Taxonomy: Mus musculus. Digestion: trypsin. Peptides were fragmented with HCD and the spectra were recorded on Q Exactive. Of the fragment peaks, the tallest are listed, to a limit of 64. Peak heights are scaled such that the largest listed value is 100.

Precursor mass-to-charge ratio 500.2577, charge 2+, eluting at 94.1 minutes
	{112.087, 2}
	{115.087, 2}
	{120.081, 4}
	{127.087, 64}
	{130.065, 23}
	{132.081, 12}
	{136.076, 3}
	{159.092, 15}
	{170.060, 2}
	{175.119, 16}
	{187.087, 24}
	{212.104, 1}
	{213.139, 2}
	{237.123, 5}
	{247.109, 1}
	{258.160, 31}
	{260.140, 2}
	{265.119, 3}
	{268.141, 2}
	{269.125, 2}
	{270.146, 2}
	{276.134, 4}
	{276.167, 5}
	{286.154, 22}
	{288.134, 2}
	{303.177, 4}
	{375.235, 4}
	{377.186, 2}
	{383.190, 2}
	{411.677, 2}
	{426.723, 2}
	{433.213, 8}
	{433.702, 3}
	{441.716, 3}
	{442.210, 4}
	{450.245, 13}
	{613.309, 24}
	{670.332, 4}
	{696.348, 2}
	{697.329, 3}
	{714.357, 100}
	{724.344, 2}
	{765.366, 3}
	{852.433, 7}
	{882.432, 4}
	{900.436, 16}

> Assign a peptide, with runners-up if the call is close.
{"VWTYFQR": 0.99}

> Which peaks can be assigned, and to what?
| m/z | ion |
|---|---|
| 175.119 | y1 |
| 303.177 | y2 |
| 450.245 | y3 |
| 613.309 | y4 |
| 714.357 | y5 |
| 900.436 | y6 |
| 286.154 | b2 |
| 697.329 | b5 |
| 696.348 | y5-H2O |
| 882.432 | y6-H2O |
| 441.716 | y6-H2O 2+ |
| 442.210 | y6-NH3 2+ |
| 268.141 | b2-H2O |
| 258.160 | a2 |
| 237.123 | int(TY-CO) |
| 247.109 | int(TY-H2O) |
| 260.140 | int(WT-CO) |
| 265.119 | int(TY) |
| 276.134 | int(FQ) |
| 288.134 | int(WT) |
| 112.087 | imm. R-NH3 |
| 120.081 | imm. F |
| 136.076 | imm. Y |
| 159.092 | imm. W |